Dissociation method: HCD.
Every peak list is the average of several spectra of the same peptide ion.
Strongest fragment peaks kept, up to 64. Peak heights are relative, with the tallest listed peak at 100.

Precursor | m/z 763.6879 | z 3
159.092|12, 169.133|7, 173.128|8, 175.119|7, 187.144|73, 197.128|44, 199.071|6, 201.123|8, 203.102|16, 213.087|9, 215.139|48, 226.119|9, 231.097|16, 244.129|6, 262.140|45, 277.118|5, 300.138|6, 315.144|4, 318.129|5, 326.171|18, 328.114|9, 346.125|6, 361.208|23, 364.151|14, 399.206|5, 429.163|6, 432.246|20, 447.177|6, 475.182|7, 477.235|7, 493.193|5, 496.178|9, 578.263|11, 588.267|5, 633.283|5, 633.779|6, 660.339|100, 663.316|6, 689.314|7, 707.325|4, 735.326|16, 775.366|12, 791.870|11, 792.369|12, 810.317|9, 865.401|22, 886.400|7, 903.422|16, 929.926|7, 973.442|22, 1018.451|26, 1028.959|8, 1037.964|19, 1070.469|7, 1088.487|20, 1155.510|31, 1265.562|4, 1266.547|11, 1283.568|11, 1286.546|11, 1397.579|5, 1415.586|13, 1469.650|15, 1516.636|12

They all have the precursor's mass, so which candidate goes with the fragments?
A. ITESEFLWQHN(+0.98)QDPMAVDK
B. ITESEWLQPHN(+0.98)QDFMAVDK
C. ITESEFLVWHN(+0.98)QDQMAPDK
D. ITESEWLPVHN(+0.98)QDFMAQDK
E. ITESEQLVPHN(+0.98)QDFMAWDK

Select A (ITESEFLWQHN(+0.98)QDPMAVDK). Series b and y, matched ions: 20 for A, 10 for B, 12 for C, 7 for D and 10 for E.

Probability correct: 99%
Explained peaks:
660.339  y6
187.144  a2
215.139  b2
262.140  y2
197.128  b2-H2O
1155.510  y10
1018.451  y9
361.208  y3
865.401  y14^2+
973.442  y16^2+
432.246  y4
1088.487  y18^2+
1037.964  y17^2+
326.171  b3-H2O
735.326  y12^2+
231.097  internal-TE
903.422  y8
203.102  internal-TE-CO
1469.650  y12
364.151  internal-SEF
792.369  y13^2+ M+1
775.366  y7
159.092  immonium W
791.870  y13^2+
578.263  y10^2+
1266.547  y11-NH3
1283.568  y11
213.087  internal-DP
496.178  internal-HN(+0.98)QD
328.114  internal-ESE-H2O
1028.959  y17-H2O^2+
886.400  y8-NH3
929.926  y15^2+
477.235  internal-SEFL
689.314  b6-H2O
633.779  y11-NH3^2+
244.129  y2-H2O
346.125  internal-ESE
447.177  internal-TESE
300.138  internal-PMA
318.129  internal-TES
399.206  internal-PMAV
277.118  internal-EF
633.283  y11-H2O^2+
493.193  internal-ESEF
707.325  b6
315.144  internal-WQ
1265.562  y11-H2O